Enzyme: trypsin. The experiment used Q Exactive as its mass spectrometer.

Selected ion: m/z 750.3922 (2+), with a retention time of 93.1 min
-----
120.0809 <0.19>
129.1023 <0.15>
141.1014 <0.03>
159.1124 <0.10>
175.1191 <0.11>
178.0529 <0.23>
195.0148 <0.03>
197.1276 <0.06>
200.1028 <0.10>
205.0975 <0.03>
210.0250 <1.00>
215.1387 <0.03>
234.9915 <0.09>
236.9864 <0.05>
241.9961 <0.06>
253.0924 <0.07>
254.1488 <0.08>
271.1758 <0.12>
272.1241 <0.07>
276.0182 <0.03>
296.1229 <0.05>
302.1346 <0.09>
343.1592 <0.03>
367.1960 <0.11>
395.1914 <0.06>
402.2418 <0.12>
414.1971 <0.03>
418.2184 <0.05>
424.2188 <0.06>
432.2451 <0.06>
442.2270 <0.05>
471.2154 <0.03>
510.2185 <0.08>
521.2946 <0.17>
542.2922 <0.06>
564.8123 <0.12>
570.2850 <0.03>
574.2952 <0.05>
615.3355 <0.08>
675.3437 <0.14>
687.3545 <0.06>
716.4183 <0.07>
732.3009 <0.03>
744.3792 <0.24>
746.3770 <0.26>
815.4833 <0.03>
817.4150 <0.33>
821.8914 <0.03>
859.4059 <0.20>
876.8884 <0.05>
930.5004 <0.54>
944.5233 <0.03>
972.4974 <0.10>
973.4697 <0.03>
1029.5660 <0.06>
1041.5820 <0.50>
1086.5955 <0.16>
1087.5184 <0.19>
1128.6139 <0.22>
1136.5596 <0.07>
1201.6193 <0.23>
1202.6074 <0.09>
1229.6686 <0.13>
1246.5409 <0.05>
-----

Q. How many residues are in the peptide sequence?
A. 17 amino acid residues.

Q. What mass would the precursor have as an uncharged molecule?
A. From (m/z − 1.00728) × 2 we get 1498.770 Da.

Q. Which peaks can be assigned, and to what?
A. [(175.1191, "y1"), (402.2418, "y4"), (574.2952, "y6"), (675.3437, "y7"), (746.3770, "y8"), (817.4150, "y9"), (930.5004, "y10"), (1029.5660, "y11"), (1086.5955, "y12"), (1201.6193, "y13"), (200.1028, "b3"), (414.1971, "b5"), (471.2154, "b6"), (570.2850, "b7"), (542.2922, "a7"), (272.1241, "GVD internal"), (343.1592, "AGVD internal")]

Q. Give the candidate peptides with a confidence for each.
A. AAGVDGVLAATGDAVGR
Confidence in the match: 99%
Likely also present: GTLTSPEVLNKWR, charge 2, m/z 750.91; its peaks: y5 716.4183, y6 815.4833, y8 1041.5820, y9 1128.6139, y10 1229.6686